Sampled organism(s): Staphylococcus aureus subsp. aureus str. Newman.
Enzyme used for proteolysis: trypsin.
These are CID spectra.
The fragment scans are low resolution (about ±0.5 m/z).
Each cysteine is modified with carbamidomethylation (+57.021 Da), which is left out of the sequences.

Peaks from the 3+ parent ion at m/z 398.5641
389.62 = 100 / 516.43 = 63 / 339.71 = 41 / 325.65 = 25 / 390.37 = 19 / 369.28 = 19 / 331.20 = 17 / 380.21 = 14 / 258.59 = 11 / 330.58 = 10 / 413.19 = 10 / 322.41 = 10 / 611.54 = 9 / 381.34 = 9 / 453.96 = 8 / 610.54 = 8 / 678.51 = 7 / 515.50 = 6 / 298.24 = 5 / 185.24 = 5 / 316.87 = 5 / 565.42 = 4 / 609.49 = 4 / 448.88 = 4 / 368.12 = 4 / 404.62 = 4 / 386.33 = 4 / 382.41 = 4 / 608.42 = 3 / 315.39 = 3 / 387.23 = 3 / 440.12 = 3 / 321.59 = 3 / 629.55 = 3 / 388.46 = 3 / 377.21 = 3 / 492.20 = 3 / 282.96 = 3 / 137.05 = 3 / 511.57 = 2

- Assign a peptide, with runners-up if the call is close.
  GK[+8.0142]QNELFAIR[+10.0083]
Certainty: 0.99

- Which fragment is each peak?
  y_1 at 185.24 | y_2 at 298.24 | y_3 at 369.28 | y_4 at 516.43 | y_5 at 629.55 | y_5^2 at 315.39 | b_3 at 322.41 | b_5 at 565.42 | b_6 at 678.51 | b_6^2 at 339.71 | b_7^2 at 413.19 | b_8^2 at 448.88

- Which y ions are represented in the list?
  y1, y2, y3, y4 and y5.

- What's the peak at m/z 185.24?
  You are looking at y_1 at m/z 185.24, which corresponds to the last residue (R), charge 1+.

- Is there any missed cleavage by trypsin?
  No missed sites.